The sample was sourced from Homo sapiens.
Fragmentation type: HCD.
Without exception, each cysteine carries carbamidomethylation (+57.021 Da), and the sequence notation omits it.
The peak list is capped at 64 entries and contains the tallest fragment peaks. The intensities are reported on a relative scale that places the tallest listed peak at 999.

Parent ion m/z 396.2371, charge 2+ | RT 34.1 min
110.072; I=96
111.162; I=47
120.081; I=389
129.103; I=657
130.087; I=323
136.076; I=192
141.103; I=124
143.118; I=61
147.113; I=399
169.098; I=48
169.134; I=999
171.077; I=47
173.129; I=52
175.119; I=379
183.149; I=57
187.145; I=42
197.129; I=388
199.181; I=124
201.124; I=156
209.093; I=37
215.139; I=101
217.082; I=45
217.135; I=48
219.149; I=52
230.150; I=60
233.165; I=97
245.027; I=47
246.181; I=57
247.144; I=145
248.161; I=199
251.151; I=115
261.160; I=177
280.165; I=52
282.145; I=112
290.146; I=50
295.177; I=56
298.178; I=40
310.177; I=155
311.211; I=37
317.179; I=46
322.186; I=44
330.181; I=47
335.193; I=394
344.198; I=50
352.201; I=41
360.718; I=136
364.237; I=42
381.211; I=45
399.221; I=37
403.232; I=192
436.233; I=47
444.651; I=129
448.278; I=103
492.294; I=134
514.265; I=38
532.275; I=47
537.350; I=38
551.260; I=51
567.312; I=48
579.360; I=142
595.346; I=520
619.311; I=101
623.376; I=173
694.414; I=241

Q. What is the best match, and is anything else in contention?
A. PVFLSTK (near certain)

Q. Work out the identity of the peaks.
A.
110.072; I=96 unknown
111.162; I=47 unknown
120.081; I=389 imm(F)
129.103; I=657 y1-H2O
130.087; I=323 y1-NH3
136.076; I=192 unknown
141.103; I=124 unknown
143.118; I=61 unknown
147.113; I=399 y1
169.098; I=48 unknown
169.134; I=999 a2
171.077; I=47 unknown
173.129; I=52 int LS-CO
175.119; I=379 unknown
183.149; I=57 unknown
187.145; I=42 unknown
197.129; I=388 b2
199.181; I=124 unknown
201.124; I=156 int LS
209.093; I=37 unknown
215.139; I=101 unknown
217.082; I=45 unknown
217.135; I=48 unknown
219.149; I=52 int VF-CO
230.150; I=60 y2-H2O
233.165; I=97 int FL-CO
245.027; I=47 unknown
246.181; I=57 unknown
247.144; I=145 int VF
248.161; I=199 y2
251.151; I=115 unknown
261.160; I=177 int FL
280.165; I=52 unknown
282.145; I=112 unknown
290.146; I=50 unknown
295.177; I=56 unknown
298.178; I=40 y5++
310.177; I=155 unknown
311.211; I=37 unknown
317.179; I=46 y3-H2O
322.186; I=44 unknown
330.181; I=47 unknown
335.193; I=394 y3
344.198; I=50 b3
352.201; I=41 unknown
360.718; I=136 unknown
364.237; I=42 unknown
381.211; I=45 unknown
399.221; I=37 unknown
403.232; I=192 unknown
436.233; I=47 unknown
444.651; I=129 unknown
448.278; I=103 y4
492.294; I=134 unknown
514.265; I=38 unknown
532.275; I=47 unknown
537.350; I=38 unknown
551.260; I=51 unknown
567.312; I=48 unknown
579.360; I=142 unknown
595.346; I=520 y5
619.311; I=101 unknown
623.376; I=173 unknown
694.414; I=241 y6

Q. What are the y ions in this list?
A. y1, y2, y3, y4, y5 and y6.